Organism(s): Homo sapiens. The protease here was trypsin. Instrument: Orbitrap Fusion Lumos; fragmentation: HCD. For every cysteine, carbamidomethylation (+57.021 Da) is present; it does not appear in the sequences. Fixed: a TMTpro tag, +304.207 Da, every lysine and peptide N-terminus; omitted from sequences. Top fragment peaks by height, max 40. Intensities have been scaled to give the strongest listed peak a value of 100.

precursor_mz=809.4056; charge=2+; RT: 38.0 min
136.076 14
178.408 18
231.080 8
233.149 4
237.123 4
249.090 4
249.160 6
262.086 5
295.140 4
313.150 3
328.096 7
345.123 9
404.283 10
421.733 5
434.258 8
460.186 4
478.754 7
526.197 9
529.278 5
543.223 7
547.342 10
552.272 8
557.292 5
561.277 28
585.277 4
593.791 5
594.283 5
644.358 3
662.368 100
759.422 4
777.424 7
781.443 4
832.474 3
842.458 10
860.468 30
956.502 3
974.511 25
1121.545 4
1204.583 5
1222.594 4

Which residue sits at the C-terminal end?
Threonine, T.

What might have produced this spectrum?
ELDPTNM(+15.99)TYIT 0.99

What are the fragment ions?
- y2, 233.149
- b1, 434.258
- b2, 547.342
- b3, 662.368
- b4, 759.422
- b5, 860.468
- b6, 974.511
- b7, 1121.545
- b8, 1222.594
- b3-H2O, 644.358
- b5-H2O, 842.458
- b6-H2O, 956.502
- b8-H2O, 1204.583
- a5, 832.474
- int M(+15.99)T-H2O, 231.080
- int M(+15.99)T, 249.090
- int NM(+15.99), 262.086
- int PTN-H2O, 295.140
- int PTN, 313.150
- int PTNM(+15.99), 460.186
- int NM(+15.99)TY, 526.197
- Imm-Y, 136.076

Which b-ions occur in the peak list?
b1, b2, b3, b4, b5, b6, b7 and b8.

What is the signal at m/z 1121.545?
The signal at m/z 1121.545 corresponds to b7, namely the first 7 residues (ELDPTNM), charge 1+.

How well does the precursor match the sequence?
Calc. m/z 809.4037, error +2.4 ppm.